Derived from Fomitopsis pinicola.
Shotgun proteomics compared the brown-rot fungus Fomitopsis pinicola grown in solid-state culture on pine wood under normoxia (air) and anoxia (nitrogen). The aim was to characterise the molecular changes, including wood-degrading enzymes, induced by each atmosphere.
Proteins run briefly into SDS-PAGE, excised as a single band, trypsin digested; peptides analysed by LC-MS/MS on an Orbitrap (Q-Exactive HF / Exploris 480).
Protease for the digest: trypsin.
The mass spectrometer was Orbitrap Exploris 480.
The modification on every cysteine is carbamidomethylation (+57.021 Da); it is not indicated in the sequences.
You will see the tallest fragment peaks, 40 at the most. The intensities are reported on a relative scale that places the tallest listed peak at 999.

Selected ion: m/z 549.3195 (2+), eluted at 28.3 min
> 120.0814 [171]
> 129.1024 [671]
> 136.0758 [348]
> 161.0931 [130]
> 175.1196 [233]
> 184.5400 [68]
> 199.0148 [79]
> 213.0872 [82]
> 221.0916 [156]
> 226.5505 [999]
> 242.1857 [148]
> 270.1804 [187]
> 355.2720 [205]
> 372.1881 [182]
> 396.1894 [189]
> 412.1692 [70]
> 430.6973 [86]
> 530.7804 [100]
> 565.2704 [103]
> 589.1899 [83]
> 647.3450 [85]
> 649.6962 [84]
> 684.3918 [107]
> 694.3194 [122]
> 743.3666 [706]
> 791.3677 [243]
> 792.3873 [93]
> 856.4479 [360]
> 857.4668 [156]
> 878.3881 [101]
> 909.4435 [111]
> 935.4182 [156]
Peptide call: LKLPEDVQR
Estimated confidence: 0.90
Formula: C48H84N14O15
Monoisotopic mass: 1096.6241 Da
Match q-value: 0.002
From protein: AB hydrolase-1 domain-containing protein (FOMPIDRAFT_1030660, S8E9N6)
Residues the ladder does not order: L1-K2, P4-Q8
Identified fragments:
m/z 175.1196: y1
m/z 242.1857: b2
m/z 355.2720: b3
m/z 372.1881: y6 2+
m/z 743.3666: y6
m/z 856.4479: y7
Probably mixed in: YGSPEDFQR (2+, m/z 549.75): b2 221.0916, y4 565.2704, y5 694.3194, y6 791.3677, y8 935.4182